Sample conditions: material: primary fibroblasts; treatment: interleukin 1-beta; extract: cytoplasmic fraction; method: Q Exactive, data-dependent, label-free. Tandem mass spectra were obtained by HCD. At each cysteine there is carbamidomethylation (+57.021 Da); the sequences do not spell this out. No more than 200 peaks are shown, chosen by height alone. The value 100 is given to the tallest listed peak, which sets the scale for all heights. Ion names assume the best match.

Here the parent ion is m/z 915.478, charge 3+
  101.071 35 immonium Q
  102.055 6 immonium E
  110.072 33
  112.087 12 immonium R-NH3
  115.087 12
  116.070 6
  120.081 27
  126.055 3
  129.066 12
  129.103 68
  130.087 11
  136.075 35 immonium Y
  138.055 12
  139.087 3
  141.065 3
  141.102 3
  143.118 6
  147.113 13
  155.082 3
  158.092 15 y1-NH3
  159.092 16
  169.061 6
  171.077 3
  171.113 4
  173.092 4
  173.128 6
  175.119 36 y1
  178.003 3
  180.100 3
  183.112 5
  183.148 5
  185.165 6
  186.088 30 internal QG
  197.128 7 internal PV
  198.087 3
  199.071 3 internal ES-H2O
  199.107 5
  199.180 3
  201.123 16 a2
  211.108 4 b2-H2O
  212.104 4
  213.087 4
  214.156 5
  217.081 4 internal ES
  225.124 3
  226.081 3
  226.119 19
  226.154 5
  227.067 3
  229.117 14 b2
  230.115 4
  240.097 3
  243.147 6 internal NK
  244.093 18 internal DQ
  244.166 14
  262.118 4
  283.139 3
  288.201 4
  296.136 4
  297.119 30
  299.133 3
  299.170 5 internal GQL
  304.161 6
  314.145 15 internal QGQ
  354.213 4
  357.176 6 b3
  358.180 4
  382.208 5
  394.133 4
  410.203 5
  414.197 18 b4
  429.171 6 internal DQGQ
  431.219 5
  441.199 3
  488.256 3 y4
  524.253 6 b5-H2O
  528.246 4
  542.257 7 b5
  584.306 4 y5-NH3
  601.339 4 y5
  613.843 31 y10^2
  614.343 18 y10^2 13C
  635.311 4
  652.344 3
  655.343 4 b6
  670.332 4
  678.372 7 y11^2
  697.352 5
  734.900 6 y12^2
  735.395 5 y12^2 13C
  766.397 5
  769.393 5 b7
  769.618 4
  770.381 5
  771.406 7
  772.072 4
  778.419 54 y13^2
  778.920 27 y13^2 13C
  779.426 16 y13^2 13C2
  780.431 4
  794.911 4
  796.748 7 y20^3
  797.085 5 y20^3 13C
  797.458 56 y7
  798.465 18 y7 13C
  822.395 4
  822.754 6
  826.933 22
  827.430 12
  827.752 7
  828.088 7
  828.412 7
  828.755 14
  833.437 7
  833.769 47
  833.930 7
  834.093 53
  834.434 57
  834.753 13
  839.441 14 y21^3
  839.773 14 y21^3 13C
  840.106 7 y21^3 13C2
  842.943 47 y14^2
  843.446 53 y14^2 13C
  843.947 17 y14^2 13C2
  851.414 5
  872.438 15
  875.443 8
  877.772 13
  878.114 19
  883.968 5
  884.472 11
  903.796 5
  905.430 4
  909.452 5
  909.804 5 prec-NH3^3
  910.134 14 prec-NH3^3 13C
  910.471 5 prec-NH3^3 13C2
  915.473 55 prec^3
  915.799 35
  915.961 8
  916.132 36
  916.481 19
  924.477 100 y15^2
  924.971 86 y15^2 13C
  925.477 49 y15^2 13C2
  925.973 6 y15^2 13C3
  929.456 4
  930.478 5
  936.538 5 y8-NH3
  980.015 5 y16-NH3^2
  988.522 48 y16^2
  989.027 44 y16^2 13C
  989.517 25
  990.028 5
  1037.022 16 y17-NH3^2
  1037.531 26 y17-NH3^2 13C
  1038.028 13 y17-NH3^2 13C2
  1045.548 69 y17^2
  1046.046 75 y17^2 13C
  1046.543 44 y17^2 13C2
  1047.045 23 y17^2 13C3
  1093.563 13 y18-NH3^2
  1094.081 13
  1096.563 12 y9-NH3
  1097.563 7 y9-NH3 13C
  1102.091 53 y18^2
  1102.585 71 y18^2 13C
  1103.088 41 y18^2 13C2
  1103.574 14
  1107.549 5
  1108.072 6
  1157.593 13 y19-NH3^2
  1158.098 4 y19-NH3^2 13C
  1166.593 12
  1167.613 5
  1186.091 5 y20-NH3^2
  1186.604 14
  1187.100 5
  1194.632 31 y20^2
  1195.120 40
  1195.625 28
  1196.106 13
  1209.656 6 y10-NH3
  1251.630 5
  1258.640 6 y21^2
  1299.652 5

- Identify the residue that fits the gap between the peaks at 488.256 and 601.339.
  The spacing comes out at 113.083. That corresponds to leucine or isoleucine (L/I), residue mass 113.084.

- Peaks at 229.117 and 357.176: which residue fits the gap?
  With a residue mass of 128.059, glutamine (Q) matches the gap of 128.059.

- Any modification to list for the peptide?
  None to report.

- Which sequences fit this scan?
  LDQGQLNKYESLELCRPVLQQGR
Est. probability: 99%